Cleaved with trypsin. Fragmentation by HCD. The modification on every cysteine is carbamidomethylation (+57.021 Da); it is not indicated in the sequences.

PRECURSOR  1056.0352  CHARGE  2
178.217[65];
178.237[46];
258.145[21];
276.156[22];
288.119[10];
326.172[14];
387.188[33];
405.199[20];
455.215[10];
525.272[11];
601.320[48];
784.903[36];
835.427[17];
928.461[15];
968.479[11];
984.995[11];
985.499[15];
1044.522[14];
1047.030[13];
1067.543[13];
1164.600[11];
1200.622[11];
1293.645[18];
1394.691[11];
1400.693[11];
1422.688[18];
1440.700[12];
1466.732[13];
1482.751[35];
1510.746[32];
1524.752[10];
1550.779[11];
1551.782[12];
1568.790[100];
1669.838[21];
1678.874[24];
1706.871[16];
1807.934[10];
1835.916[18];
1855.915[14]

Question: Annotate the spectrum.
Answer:
1568.790  y15
601.320  y5
784.903  y15++
1482.751  a16
387.188  y3-H2O
1510.746  b16
1678.874  a18
276.156  y2
1669.838  y16
258.145  y2-H2O
405.199  y3
1835.916  b19
835.427  y16++
1706.871  b18
985.499  y19++ isotope
928.461  y18++
326.172  int PVE
1044.522  y10
1855.915  y18
1047.030  precursor-H2O++
1067.543  b11
1551.782  y15-NH3
525.272  b6-H2O
1400.693  y13
1200.622  y11
1550.779  y15-H2O
1164.600  b12
984.995  y19++
455.215  int PVEE
288.119  int GET

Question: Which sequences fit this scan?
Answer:
1. AALGETPAAERPASSTPVEEK (very high, 99%)

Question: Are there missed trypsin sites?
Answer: It has none.

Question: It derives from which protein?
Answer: Eukaryotic translation initiation factor 5B (AT9943_LOCUS5686, A0A7G2E3E1), residues 308 to 328; it is shared, with other genes numbering 6.

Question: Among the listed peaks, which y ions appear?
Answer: y2, y3, y5, y10, y11, y13, y15, y16, y18 and y19.

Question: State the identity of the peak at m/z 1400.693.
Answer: m/z 1400.693 corresponds to y13, i.e. the last 13 residues (AERPASSTPVEEK), charge 1+.